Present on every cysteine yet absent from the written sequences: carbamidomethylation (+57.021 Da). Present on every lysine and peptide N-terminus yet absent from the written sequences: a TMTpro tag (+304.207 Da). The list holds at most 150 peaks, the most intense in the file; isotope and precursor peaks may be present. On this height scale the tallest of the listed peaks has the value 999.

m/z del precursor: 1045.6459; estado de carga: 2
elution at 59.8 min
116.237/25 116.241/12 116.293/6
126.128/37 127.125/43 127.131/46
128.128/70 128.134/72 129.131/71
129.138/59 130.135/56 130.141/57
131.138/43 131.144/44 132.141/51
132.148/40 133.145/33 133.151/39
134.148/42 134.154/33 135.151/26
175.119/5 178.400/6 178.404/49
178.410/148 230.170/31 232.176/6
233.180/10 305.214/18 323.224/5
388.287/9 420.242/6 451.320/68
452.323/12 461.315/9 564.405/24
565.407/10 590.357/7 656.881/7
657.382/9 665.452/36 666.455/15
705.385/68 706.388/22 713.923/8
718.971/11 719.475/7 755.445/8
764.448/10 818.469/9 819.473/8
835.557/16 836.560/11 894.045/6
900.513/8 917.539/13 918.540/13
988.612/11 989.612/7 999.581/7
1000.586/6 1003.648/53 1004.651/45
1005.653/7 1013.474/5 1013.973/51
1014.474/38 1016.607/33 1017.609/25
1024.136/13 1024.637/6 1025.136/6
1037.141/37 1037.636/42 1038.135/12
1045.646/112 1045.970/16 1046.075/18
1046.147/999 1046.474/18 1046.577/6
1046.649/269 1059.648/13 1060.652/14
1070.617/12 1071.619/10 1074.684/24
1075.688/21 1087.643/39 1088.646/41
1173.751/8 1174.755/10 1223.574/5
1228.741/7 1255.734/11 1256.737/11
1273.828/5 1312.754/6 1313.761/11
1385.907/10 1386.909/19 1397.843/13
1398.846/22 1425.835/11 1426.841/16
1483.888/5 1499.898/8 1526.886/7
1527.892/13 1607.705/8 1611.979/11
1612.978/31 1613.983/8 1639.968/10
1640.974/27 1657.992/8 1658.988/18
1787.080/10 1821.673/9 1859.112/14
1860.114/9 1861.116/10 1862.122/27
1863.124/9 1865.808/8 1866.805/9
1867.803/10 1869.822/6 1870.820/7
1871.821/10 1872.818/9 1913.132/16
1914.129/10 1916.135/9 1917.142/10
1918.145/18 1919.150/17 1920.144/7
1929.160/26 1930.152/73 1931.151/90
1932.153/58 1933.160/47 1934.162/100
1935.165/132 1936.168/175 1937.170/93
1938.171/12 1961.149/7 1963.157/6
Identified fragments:
| m/z | ion |
|---|---|
| 126.128 | reporter ion |
| 127.125 | reporter ion |
| 127.131 | reporter ion |
| 128.128 | reporter ion |
| 128.134 | reporter ion |
| 129.131 | reporter ion |
| 129.138 | reporter ion |
| 130.135 | reporter ion |
| 130.141 | reporter ion |
| 131.138 | reporter ion |
| 131.144 | reporter ion |
| 132.141 | reporter ion |
| 132.148 | reporter ion |
| 133.145 | reporter ion |
| 133.151 | reporter ion |
| 134.148 | reporter ion |
| 134.154 | reporter ion |
| 135.151 | reporter ion |
| 305.214 | whole tag |
| 451.320 | y1 |
| 452.323 | y1+i |
| 461.315 | b1 |
| 564.405 | y2 |
| 565.407 | y2+i |
| 590.357 | b2 |
| 656.881 | b10^2 |
| 657.382 | b10^2+i |
| 665.452 | y3 |
| 666.455 | y3+i |
| 705.385 | b3 |
| 706.388 | b3+i |
| 818.469 | b4 |
| 819.473 | b4+i |
| 835.557 | y5 |
| 836.560 | y5+i |
| 900.513 | b5-NH3 |
| 917.539 | b5 |
| 918.540 | b5+i |
| 988.612 | a6 |
| 989.612 | a6+i |
| 999.581 | b6-NH3 |
| 1000.586 | b6-NH3+i |
| 1003.648 | y7 |
| 1004.651 | y7+i |
| 1005.653 | y7+2i |
| 1016.607 | b6 |
| 1017.609 | b6+i |
| 1037.141 | parent-NH3^2 |
| 1037.636 | parent-NH3^2+i |
| 1038.135 | parent-NH3^2+2i |
| 1045.646 | parent^2 |
| 1059.648 | a7 |
| 1060.652 | a7+i |
| 1070.617 | b7-NH3 |
| 1071.619 | b7-NH3+i |
| 1074.684 | y8 |
| 1075.688 | y8+i |
| 1087.643 | b7 |
| 1088.646 | b7+i |
| 1173.751 | y9 |
| 1174.755 | y9+i |
| 1255.734 | b9 |
| 1256.737 | b9+i |
| 1312.754 | b10 |
| 1385.907 | y11 |
| 1397.843 | a11 |
| 1425.835 | b11 |
| 1426.841 | b11+i |
| 1526.886 | b12 |
| 1611.979 | a13 |
| 1639.968 | b13 |
Candidates, best first:
- REDLVVAPAGITLK, 99%
Chemical formula: C82[13C]14H166N20[15N]4O26
Monoisotopic mass: 2089.2756 Da
Error: +0.8 ppm
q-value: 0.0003
Protein: Inosine-5'-monophosphate dehydrogenase 2 (IMPDH2, P12268)
Species: Homo sapiens
Neutral mass: 2089.277 Da
Order not fixed by the main ion series: P8-A9

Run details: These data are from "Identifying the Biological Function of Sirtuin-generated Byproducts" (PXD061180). The sample was obtained from Homo sapiens. Sample conditions: strain: HCT116; material: cell lysate; extract: soluble fraction after 48-58 °C heat gradient; multiplexed treatments: water control, O-acetyl-ADP-ribose, ADP-ribose, nicotinamide, NAD, AMP (1 mM each). The peptides result from digestion with trypsin. The mass spectrometer used was Orbitrap Fusion Lumos, with HCD as the fragmentation method.